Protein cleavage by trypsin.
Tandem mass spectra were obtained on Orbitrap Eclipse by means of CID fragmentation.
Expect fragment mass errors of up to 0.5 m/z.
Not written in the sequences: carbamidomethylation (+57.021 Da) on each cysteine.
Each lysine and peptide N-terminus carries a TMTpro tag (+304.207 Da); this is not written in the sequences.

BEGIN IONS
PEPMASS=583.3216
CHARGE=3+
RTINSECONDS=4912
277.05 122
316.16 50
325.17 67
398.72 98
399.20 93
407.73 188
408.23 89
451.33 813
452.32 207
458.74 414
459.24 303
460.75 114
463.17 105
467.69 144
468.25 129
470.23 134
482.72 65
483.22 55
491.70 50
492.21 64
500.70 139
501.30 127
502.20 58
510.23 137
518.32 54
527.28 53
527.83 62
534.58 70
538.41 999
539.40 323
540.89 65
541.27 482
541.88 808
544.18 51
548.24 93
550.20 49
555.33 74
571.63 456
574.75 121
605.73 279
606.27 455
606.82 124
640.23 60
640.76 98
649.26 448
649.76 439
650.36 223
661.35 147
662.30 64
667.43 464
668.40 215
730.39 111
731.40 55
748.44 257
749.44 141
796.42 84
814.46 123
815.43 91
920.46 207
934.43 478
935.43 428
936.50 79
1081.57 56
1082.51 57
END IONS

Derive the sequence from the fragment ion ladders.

Precursor record: m/z 583.3216 | charge 3+ | neutral mass 1746.943 Da.

Stepping through the y ions from the C-terminus, beginning from water plus a proton (19.018):
y1 451.33: +432.31 = K(+304.21)
y2 538.41: +87.08 = S
y3 667.43: +129.02 = E
y4 814.46: +147.03 = F
The last y ion falls 933.49 short of MH+, which corresponds to a gap of unknown composition

b ladder as read from the N-terminus, with a proton (1.007) as the base:
b2 548.24: +547.23 = a gap that may be D + Q, or E + N, or G + W, or R + S, after taking off the terminal +304.21 (this step gives no order)
b3 661.35: +113.11 = L/I
b4 748.44: +87.09 = S
b5 934.43: +185.99 = W
b6 1081.57: +147.14 = F
Between the last b ion and the whole peptide (MH+ - H2O): 648.37 = a gap of unknown composition

Together the steps give <547.23>LSWFESK, with each open stretch written as its mass. L stands for leucine or isoleucine, which have the same mass.

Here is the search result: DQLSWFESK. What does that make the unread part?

[TMTpro]-DQ accounts for the 547.23 gap (calc. 547.293).
Whole peptide: calculated 1746.944 Da, measured 1746.943.

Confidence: high, 99%
Explained peaks: [(538.41, "y2"), (451.33, "y1"), (541.27, "b6^2"), (934.43, "b5"), (667.43, "y3"), (606.27, "b7^2"), (649.26, "b8^2"), (458.74, "b5-H2O^2"), (539.40, "y2 iso1"), (748.44, "b4"), (668.40, "y3 iso1"), (452.32, "y1 iso1"), (407.73, "y4^2"), (661.35, "b3"), (467.69, "b5^2"), (749.44, "b4 iso1"), (500.70, "y5^2"), (814.46, "y4"), (730.39, "b4-H2O"), (398.72, "y4-H2O^2"), (548.24, "b2"), (796.42, "y4-H2O"), (662.30, "b3 iso1"), (1081.57, "b6"), (544.18, "y6^2")]